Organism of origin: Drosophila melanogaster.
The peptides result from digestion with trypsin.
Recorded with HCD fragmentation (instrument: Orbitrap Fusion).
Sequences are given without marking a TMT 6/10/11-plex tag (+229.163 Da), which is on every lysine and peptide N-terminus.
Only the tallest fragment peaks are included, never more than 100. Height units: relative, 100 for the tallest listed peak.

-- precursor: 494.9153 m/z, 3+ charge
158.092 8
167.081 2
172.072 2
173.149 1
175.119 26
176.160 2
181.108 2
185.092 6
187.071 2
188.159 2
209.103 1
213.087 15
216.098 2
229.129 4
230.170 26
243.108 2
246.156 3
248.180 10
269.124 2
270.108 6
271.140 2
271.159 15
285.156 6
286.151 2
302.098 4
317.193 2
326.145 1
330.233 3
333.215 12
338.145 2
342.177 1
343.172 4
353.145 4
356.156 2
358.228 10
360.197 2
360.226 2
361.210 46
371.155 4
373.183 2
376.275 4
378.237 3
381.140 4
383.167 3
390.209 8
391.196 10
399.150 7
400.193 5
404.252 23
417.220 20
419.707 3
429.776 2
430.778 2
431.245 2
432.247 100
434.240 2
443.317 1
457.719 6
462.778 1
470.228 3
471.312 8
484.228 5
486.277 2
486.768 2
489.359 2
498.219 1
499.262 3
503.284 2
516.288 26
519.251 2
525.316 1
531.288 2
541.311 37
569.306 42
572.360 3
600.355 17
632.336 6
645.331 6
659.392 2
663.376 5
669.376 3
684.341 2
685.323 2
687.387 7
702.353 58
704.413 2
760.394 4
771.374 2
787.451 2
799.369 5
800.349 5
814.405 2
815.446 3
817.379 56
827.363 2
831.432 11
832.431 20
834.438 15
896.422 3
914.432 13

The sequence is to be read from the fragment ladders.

The precursor appears at m/z 494.9153 with charge 3+; its neutral mass is 1481.724 Da.

y series, reading in from the C-terminus, initial value water plus a proton (19.018):
y1 175.119: +156.101 = R
y2 246.156: +71.037 = A
y3 360.197: +114.041 = N
y4 417.220: +57.023 = G
y5 516.288: +99.068 = V
y6 645.331: +129.043 = E
y7 702.353: +57.022 = G
y8 817.379: +115.026 = D
y9 914.432: +97.053 = P
The gap from the last y ion to the whole peptide (MH+) is 568.30, which corresponds to residues left unassigned

In the b series, reading runs from the N-terminus and begins at a proton (1.007):
b1 361.210: +360.203 = M with the terminal +229.16
b2 432.247: +71.037 = A
b3 569.306: +137.059 = H

The matched peptide reads MAHPDGEVGNAR and has a calculated mass of 1481.725 Da.

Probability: 0.99
Fragment ions: 432.247 [b2] | 702.353 [y7] | 817.379 [y8] | 361.210 [b1] | 569.306 [b3] | 541.311 [a3] | 516.288 [y5] | 230.170 [cleaved tag] | 175.119 [y1] | 404.252 [a2] | 417.220 [y4] | 213.087 [internal PD] | 914.432 [y9] | 333.215 [a1] | 391.196 [b5^2] | 158.092 [y1-NH3] | 399.150 [internal PDGE] | 270.108 [internal PDG] | 457.719 [y9^2] | 285.156 [b3^2] | 185.092 [internal PD-CO] | 645.331 [y6] | 799.369 [y8-H2O] | 484.228 [b7^2] | 800.349 [y8-NH3] | 400.193 [y4-NH3] | 229.129 [y2-NH3] | 302.098 [internal DGE] | 343.172 [y3-NH3] | 499.262 [y5-NH3] | 246.156 [y2] | 419.707 [b6^2] | 896.422 [y9-H2O] | 685.323 [y7-NH3] | 684.341 [y7-H2O] | 243.108 [internal GNA] | 181.108 [internal AH-CO] | 187.071 [internal GE] | 360.197 [y3] | 172.072 [internal GN] | 271.140 [internal VGN] | 498.219 [internal PDGEV] | 209.103 [internal AH] | 342.177 [internal VGNA]